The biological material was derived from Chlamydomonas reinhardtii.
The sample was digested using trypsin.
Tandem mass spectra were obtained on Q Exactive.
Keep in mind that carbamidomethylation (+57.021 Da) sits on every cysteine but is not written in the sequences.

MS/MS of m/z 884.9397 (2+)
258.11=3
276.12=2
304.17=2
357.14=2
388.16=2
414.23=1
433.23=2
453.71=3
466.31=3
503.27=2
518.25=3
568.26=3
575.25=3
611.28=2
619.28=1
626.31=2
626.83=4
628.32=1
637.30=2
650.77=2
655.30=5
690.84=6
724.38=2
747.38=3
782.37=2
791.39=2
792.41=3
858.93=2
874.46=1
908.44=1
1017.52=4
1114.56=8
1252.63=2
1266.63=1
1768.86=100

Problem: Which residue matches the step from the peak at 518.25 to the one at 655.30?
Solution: For a gap of 137.05, the match is histidine (H), with residue mass 137.06.

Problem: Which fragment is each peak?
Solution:
304.17 y2 +ER
503.27 y4 +AQ
1017.52 y9
1114.56 y10 +P
626.31 y11^2 +H
690.84 y12^2 +E
747.38 y13^2 +L
276.12 b3 +TSS
518.25 b5 +LE
655.30 b6 +H
908.44 b9 +PGV
1266.63 b12 +QMV
782.37 y14-NH3^2
258.11 b3-H2O
637.30 b6-H2O
1768.86 precursor

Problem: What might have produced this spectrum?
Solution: {"TSSLEHPGVQMVAQER": "99%"}